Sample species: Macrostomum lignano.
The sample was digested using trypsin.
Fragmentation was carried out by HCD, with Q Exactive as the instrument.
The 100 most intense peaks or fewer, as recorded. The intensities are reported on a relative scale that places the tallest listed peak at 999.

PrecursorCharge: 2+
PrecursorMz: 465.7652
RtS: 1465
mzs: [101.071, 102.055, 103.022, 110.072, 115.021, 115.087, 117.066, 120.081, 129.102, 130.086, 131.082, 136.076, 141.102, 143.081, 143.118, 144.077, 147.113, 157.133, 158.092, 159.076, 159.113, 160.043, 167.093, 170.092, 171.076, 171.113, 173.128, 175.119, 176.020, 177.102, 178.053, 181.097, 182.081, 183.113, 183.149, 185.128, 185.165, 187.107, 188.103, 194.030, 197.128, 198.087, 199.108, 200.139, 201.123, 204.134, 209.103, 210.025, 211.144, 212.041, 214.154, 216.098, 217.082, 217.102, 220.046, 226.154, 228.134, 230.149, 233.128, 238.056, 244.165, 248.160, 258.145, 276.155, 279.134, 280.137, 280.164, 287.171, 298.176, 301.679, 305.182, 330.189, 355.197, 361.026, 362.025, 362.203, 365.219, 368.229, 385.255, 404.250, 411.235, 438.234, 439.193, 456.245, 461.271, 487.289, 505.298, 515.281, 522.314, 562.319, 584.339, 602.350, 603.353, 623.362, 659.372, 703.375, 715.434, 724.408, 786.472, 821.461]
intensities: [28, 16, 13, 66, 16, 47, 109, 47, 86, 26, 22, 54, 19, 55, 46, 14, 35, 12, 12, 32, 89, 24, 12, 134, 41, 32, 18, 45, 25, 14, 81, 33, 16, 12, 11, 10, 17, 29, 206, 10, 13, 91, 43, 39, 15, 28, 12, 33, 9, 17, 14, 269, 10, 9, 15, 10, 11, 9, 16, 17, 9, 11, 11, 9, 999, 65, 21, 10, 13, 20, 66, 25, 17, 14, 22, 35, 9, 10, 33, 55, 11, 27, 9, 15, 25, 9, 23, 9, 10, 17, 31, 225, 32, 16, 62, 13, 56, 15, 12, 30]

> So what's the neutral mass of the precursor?
929.516 Da, i.e. (m/z − 1.00728) × 2.

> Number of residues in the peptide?
Number of residues: 9.

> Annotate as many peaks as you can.
- y1 +K, 147.113
- y2 +T, 248.160
- y3 +G, 305.182
- y4 +V, 404.250
- y5 +T, 505.298
- y6 +P, 602.350
- y6²⁺, 301.679
- y7 +I, 715.434
- y8 +A, 786.472
- b2 +[Carbamidomethyl]-SA, 216.098
- y1-H2O, 129.102
- y1-NH3, 130.086
- y2-H2O, 230.149
- y3-H2O, 287.171
- y5-H2O, 487.289
- y6-H2O, 584.339
- b2-H2O, 198.087
- a1, 117.066
- a2, 188.103
- internal TVG, 258.145
- internal PTV-H2O, 280.164
- internal PTV, 298.176
- internal PTVG, 355.197
- internal PTVGT, 456.245
- b2 iso1, 217.102
- y6 iso1, 603.353

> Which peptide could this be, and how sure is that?
[Carbamidomethyl]-SAIPTVGTK, probability 0.85

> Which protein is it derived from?
Receptor protein-tyrosine kinase (A0A1I8GUD0), residues 1325 to 1333 (not unique: other genes encoding it, 3).

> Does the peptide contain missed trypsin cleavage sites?
There are none.

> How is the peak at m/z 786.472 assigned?
The ion y8 accounts for m/z 786.472: the last 8 residues (AIPTVGTK), charge 1+.

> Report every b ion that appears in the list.
b2.